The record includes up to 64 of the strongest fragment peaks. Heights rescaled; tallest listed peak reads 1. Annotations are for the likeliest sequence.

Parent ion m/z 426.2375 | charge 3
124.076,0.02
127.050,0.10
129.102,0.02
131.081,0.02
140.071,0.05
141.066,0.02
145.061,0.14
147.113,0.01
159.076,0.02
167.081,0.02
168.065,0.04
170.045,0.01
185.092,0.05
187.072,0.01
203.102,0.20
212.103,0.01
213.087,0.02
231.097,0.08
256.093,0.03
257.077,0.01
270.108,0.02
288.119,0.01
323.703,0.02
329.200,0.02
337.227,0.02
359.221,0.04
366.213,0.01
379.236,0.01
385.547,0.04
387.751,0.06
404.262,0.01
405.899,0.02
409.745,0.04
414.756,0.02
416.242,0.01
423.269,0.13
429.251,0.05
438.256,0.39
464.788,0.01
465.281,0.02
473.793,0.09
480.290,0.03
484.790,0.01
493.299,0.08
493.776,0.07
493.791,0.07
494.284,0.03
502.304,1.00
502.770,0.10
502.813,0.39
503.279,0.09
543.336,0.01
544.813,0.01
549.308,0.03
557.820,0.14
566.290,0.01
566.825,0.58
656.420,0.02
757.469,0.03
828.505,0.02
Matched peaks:
147.11	y1
404.26	y3
337.23	y5^2+
387.75	y6^2+
423.27	y7^2+
473.79	y8^2+
502.30	y9^2+
566.83	y10^2+
145.06	b1
129.10	y1-18
543.34	y4-17
656.42	y5-17
757.47	y6-17
379.24	y6-17^2+
828.51	y7-17
414.76	y7-17^2+
464.79	y8-18^2+
465.28	y8-17^2+
493.30	y9-18^2+
493.79	y9-17^2+
557.82	y10-18^2+
256.09	b2-18
131.08	internal GT-28
141.07	internal GT-18
159.08	internal GT
187.07	internal EG
270.11	internal EGT-18
288.12	internal EGT
Possible peptides:
1. (+43.01)-TEGTATIRTRK (strong, 90%)
Modifications: carbamylation on the N-terminus | Theoretical neutral mass: 1275.6895 Da | Precursor mass error: +0.9 ppm | Matched intensity: 56% | Bond coverage: 8 of 10 | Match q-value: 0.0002 | Taxon: Trichoplusia ni | Precursor neutral mass: 1275.691 Da

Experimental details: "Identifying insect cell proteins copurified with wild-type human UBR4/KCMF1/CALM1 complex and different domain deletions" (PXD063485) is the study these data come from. The biological source of the sample is Trichoplusia ni. Sample details: strain: High Five cells; material: purified recombinant human UBR4/KCMF1/CALM1 complex with copurified insect proteins; extract: HisTrap affinity and size-exclusion purification. Digestion was done with trypsin. The mass spectrometer used was Orbitrap Exploris 480, with HCD as the fragmentation method.